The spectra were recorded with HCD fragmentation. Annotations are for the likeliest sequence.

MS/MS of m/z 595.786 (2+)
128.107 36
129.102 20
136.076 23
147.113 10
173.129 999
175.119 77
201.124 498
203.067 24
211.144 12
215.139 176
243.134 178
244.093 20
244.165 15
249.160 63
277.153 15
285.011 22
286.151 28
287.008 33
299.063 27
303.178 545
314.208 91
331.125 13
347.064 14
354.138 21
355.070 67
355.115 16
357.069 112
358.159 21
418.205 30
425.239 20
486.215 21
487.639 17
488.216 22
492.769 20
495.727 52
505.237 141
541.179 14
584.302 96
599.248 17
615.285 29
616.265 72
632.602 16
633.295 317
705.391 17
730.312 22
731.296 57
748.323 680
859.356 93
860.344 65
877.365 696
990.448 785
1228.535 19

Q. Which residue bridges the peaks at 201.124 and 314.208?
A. The residue matching the gap of 113.084 is leucine or isoleucine (L/I), residue mass 113.084.

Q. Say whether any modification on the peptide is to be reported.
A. No, nothing to report.

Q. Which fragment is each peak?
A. {"173.129": "a2", "990.448": "y8", "877.365": "y7", "748.323": "y6", "303.178": "y2", "201.124": "b2", "633.295": "y5", "243.134": "int LE", "215.139": "int LE-CO", "505.237": "y4", "859.356": "y7-H2O", "314.208": "b3", "175.119": "y1", "616.265": "y5-NH3", "860.344": "y7-NH3", "731.296": "y6-NH3", "495.727": "y8++", "418.205": "y3", "615.285": "y5-H2O", "286.151": "y2-NH3", "203.067": "int SD", "730.312": "y6-H2O", "488.216": "y4-NH3", "358.159": "int LED", "244.093": "int DQ", "425.239": "b4-H2O", "331.125": "int DQS"}

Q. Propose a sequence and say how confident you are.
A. SILEDQSDQR
ID confidence: almost certain, 99%

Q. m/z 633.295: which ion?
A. The ion y5 gives the peak at m/z 633.295; it corresponds to the last 5 residues (QSDQR), charge 1+.